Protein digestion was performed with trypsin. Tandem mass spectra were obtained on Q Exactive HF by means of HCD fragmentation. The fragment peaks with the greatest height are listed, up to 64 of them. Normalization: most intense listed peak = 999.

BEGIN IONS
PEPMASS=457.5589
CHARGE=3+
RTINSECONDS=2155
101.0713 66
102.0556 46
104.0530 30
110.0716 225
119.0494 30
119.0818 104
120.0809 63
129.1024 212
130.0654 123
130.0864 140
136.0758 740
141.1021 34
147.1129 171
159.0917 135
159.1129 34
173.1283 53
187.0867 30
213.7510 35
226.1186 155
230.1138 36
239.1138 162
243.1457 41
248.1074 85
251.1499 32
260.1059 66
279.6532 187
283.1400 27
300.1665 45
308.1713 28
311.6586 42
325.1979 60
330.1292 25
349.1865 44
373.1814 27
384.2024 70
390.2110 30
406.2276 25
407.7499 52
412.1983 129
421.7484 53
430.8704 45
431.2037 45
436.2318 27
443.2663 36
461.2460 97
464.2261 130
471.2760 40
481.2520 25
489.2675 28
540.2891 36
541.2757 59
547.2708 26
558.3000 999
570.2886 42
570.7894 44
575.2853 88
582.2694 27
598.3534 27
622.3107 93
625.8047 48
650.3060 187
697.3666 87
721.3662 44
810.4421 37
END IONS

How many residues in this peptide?
Residue count: 11.

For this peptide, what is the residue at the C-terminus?
S, serine.

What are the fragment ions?
101.0713 is immonium Q, 110.0716 is immonium H, 136.0758 is immonium Y, 159.0917 is immonium W, 226.1186 is internal-PQ, 239.1138 is b2, 279.6532 is y5^2, 308.1713 is a3, 325.1979 is internal-PAR, 373.1814 is y3-NH3, 390.2110 is y3, 412.1983 is internal-PQW, 436.2318 is a4, 461.2460 is y4, 464.2261 is b4, 540.2891 is y5-H2O, 541.2757 is y5-NH3, 558.3000 is y5, 622.3107 is a5, 650.3060 is b5, 721.3662 is y6

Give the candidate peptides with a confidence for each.
#1 THPQWYPARQS | 0.99

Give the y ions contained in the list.
y3, y4, y5 and y6.